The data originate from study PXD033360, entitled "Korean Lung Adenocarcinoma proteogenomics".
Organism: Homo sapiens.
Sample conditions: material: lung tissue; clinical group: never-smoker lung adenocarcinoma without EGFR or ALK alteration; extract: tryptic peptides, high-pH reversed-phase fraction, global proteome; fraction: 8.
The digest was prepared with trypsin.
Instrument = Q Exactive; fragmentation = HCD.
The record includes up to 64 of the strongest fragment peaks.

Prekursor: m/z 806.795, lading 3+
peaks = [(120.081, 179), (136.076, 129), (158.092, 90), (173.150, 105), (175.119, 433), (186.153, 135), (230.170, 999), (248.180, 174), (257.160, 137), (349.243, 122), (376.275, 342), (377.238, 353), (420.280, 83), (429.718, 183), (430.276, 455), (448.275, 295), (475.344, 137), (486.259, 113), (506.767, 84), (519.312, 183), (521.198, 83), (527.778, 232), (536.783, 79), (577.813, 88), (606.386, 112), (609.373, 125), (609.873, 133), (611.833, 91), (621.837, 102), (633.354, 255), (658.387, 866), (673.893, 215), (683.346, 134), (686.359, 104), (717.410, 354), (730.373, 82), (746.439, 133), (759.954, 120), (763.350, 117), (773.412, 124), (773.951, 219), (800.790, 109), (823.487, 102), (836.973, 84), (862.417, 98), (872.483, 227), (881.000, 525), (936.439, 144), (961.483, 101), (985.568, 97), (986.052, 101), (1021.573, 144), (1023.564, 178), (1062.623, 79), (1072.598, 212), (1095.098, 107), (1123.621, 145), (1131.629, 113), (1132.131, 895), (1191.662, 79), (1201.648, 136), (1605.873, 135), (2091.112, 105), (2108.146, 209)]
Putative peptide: (+229.16)-FAANINK(+229.16)ESIVDVEGVVR (firm)
PTMs: a TMT 6/10/11-plex tag on the N-terminus and a TMT 6/10/11-plex tag on K7
Chemical formula: C102[13C]8H182N26[15N]2O32
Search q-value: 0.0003
Protein match: Aspartate--tRNA ligase, cytoplasmic (DARS1, P14868)
Location: 104-121
Order not fixed by the main ion series: N6-K7, V13-E14
Peak labels:
120.081	immonium F
158.092	y1-17
175.119	y1
230.170	intact tag
257.160	y2-17
349.243	a1
377.238	b1
420.280	a2
430.276	y4
448.275	b2
519.312	b3
609.373	b7(2+)
609.873	b7(2+) isotope
633.354	b4
658.387	y6
673.893	b8(2+)
717.410	b9(2+)
746.439	b5
773.412	y7
773.951	b10(2+)
800.790	parent-18(3+)
823.487	b11(2+)
836.973	y13(2+)
872.483	y8
881.000	b12(2+)
985.568	y9
986.052	y16(2+)
1021.573	y17(2+)
1023.564	b15(2+)
1072.598	y10
1201.648	y11